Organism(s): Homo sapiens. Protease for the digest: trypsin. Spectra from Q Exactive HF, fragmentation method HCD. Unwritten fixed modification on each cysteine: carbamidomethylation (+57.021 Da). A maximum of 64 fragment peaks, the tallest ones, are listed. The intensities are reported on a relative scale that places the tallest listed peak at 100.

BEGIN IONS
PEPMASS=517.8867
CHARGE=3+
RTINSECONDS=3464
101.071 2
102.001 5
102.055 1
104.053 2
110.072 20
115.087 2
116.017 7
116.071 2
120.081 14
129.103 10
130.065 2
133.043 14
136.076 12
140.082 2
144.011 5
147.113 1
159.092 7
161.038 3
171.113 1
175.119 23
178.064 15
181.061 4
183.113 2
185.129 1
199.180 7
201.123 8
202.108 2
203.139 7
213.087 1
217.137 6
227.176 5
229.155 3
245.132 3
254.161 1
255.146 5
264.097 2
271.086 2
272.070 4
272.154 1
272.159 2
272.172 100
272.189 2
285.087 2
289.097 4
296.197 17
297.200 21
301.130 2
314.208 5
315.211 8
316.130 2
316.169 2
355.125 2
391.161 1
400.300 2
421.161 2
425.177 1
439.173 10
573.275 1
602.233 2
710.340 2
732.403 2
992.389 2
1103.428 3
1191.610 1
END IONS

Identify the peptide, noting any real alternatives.
1. CQENFYHWDPR	99%

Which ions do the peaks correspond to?
101.071,imm Q
102.055,imm E
110.072,imm H
120.081,imm F
133.043,a1
136.076,imm Y
159.092,imm W
175.119,y1
213.087,int(DP)
254.161,y2-18
255.146,y2-17
271.086,b2-18
272.070,b2-17
272.172,y2
289.097,b2
301.130,int(YH)
391.161,int(ENF)
439.173,int(HWD)
573.275,y4
602.233,int(YHWD)
710.340,y5

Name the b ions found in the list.
b2.